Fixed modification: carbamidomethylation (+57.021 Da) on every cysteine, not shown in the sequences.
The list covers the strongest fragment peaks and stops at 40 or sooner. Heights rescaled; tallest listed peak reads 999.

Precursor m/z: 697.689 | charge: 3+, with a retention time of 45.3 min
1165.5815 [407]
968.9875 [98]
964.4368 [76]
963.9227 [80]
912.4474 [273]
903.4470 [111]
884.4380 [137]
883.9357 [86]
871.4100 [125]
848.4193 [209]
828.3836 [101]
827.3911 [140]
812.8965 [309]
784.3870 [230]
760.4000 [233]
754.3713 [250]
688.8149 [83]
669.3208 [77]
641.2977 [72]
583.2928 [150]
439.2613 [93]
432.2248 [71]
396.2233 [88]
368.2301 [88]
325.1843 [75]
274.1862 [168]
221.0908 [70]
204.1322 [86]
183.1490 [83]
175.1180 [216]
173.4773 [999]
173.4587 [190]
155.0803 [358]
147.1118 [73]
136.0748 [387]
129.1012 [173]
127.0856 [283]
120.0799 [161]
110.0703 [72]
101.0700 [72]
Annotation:
- imm(F), 120.0799
- a2, 127.0856
- y1-H2O, 129.1012
- y1, 147.1118
- b2, 155.0803
- y2, 204.1322
- b4, 325.1843
- a5, 368.2301
- b5, 396.2233
- y12++, 583.2928
- y8, 754.3713
- y16++, 784.3870
- y17++, 812.8965
- y18++, 848.4193
- y19++, 883.9357
- y19++ isotope, 884.4380
- y20-H2O++, 903.4470
- y20++, 912.4474
- y21++, 968.9875
- y12, 1165.5815
Proposed peptide: GPLGAAGPTGFP[+15.9949]GP[+15.9949]KGP[+15.9949]P[+15.9949]GPP[+15.9949]GK (unlikely); GPLGAAGPTGFP[+15.9949]GP[+15.9949]KGPP[+15.9949]GP[+15.9949]P[+15.9949]GK (unlikely)
The site of the modification is ambiguous.
Observed mass: 2090.045 Da

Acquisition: Sample organism: Labeo rohita. SDS lysis, FASP trypsin digestion, C18 tip cleanup; 1 ug peptides on Easy-nLC 1200 with Orbitrap Fusion, 120 min gradient, DDA, label-free quantification. Conditions of this sample: material: intestine tissue; treatment: vehicle (PBS injection); time: 48 hours post infection. Digestion of the proteins employed trypsin. The spectra come from Orbitrap Fusion, and fragmentation was by HCD.